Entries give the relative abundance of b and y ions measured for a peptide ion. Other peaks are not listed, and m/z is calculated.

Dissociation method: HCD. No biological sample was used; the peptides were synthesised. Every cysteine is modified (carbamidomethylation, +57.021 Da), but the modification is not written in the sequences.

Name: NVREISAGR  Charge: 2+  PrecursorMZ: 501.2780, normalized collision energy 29
175.119 80 y1
214.119 33 b2
232.140 5 y2
303.178 5 y3
370.220 28 b3
390.210 39 y4
394.722 21 y7++
444.257 17 y8++
499.262 39 b4
503.294 64 y5
612.346 26 b5
632.336 100 y6
699.378 31 b6
770.416 51 b7
827.437 76 b8

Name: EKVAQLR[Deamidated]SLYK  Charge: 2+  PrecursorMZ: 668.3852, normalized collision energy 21
147.113 29 y1
258.145 46 b2
310.176 32 y2
357.213 100 b3
423.260 4 y3
428.250 22 b4
510.292 70 y4
556.309 17 b5
595.332 5 b10++
603.864 39 y10++
667.377 40 y5
780.461 37 y6
826.478 10 b7
908.520 35 y7
979.557 94 y8
1026.594 13 b9
1078.625 91 y9
1189.658 19 b10

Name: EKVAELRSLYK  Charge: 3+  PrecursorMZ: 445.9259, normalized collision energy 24
147.113 15 y1
258.145 3 b2
310.176 4 y2
357.213 5 b3
390.242 69 y6++
428.250 1 b4
454.764 9 y7++
490.282 51 y8++
510.292 1 y4
513.801 2 b9++
539.816 100 y9++
557.293 3 b5
595.332 7 b10++
603.864 4 y10++

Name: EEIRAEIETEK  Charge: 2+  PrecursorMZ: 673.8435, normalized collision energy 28
147.113 90 y1
276.155 45 y2
377.203 77 y3
506.246 13 y4
609.322 10 y10++
619.330 15 y5
728.357 92 b6
841.441 73 b7
970.484 100 b8
1071.532 49 b9
1200.574 90 b10
1217.637 12 y10

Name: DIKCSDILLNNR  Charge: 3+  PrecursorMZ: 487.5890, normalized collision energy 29
175.119 10 y1
229.118 3 b2
258.648 2 y4++
289.162 6 y2
315.190 7 y5++
360.155 4 b6++
403.205 50 y3
516.289 100 y4
604.276 22 b5
616.824 4 y10++
629.373 50 y5
719.303 42 b6
742.457 2 y6
832.387 26 b7
945.471 6 b8

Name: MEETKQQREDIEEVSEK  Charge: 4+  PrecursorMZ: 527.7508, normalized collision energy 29
147.113 11 y1
231.632 4 y4++
261.090 16 b2
276.155 4 y2
363.187 28 y3
390.133 3 b3
425.859 17 b10+++
462.256 23 y4
463.554 1 b11+++
497.242 3 y12+++
506.568 5 b12+++
516.251 7 b8++
539.941 4 y13+++
549.582 1 b13+++
573.623 14 y14+++
591.298 27 y5
616.638 34 y15+++
617.302 14 y10++
638.285 26 b10++
659.652 100 y16+++
681.331 10 y11++
694.827 19 b11++
720.341 13 y6
745.360 14 y12++
759.349 20 b12++
809.408 4 y13++
823.870 20 b13++
833.425 5 y7
859.931 7 y14++
873.404 2 b14++

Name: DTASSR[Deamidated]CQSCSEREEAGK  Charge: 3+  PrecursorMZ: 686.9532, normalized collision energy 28
147.113 3 y1
204.134 10 y2
217.082 49 b2
275.171 12 y3
288.119 11 b3
375.151 10 b4
404.214 3 y4
453.220 3 y8++
533.235 5 y9++
576.751 18 y10++
640.780 11 y11++
720.796 84 y12++
799.338 19 y13++
842.854 45 y14++
886.370 100 y15++
892.844 5 b15++
921.889 54 y16++
1065.463 4 y9
1152.495 4 y10

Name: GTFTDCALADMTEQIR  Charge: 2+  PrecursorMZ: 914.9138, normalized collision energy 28
175.119 9 y1
288.203 4 y2
306.145 3 b3
407.193 5 b4
416.262 10 y3
545.304 9 y4
646.352 18 y5
753.287 3 b7
777.392 23 y6
892.419 60 y7
963.456 100 y8
1076.541 68 y9
1147.578 36 y10
1307.608 30 y11
1422.635 24 y12
1523.683 10 y13

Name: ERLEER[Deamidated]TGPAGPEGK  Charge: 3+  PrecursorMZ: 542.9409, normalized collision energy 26
147.113 2 y1
204.134 16 y2
244.129 2 y5++
286.151 6 b2
328.174 95 y7++
333.177 1 y3
356.685 48 y8++
407.209 26 y9++
407.706 18 b6++
430.230 13 y4
458.230 9 b7++
485.751 2 y10++
486.741 7 b8++
487.251 44 y5
528.278 15 b4
535.267 2 b9++
558.288 29 y6
570.786 2 b10++
655.341 100 y7
657.320 26 b5
712.362 70 y8
813.410 40 y9
814.405 27 b6
915.453 9 b7
972.474 13 b8